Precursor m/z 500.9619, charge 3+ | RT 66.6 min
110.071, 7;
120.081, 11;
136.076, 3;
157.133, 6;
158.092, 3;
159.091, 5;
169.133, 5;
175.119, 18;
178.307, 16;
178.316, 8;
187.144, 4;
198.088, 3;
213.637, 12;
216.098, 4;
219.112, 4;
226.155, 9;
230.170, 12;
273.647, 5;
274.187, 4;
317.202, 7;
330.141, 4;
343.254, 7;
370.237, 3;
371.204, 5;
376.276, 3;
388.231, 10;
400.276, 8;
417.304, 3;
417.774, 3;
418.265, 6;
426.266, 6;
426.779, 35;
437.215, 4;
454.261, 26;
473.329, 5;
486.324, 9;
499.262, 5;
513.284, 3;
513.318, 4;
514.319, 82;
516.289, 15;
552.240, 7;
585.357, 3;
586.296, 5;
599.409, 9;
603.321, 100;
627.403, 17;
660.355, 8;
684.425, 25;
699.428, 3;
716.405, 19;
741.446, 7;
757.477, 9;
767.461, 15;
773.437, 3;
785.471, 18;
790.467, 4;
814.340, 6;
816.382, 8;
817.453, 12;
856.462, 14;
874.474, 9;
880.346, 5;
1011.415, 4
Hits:
1. [TMT6plex]-LGNLGTISQNVR - near certain, 99%
Calculated mass: 1499.8623 Da
Precursor mass error: +1.1 ppm
Share of listed intensity explained: 63%
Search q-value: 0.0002
Observed mass: 1499.864 Da
Residues the ladder does not order: none
Peak annotations: 603.321 is y5, 514.319 is b3, 684.425 is b5, 716.405 is y6, 785.471 is b6, 175.119 is y1, 627.403 is b4, 767.461 is b6-18, 516.289 is y4, 856.462 is y8-18, 230.170 is cleaved tag, 817.453 is y7, 388.231 is y3, 486.324 is a3, 874.474 is y8, 599.409 is a4, 757.477 is a6, 400.276 is b2, 343.254 is b1, 371.204 is y3-17, 586.296 is y5-17, 499.262 is y4-17, 216.098 is int(SQ), 274.187 is y2, 330.141 is int(SQN), 158.092 is y1-17, 198.088 is int(SQ-18)

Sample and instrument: Sample source (organism): Arabidopsis thaliana. Sample details: strain: Col-4; material: seedlings; genotype: wild type; medium: half-strength Murashige and Skoog, 1% sucrose, agar; fraction: 5. Proteins were proteolysed with trypsin. Which instrument and fragmentation? Orbitrap Fusion Lumos and HCD.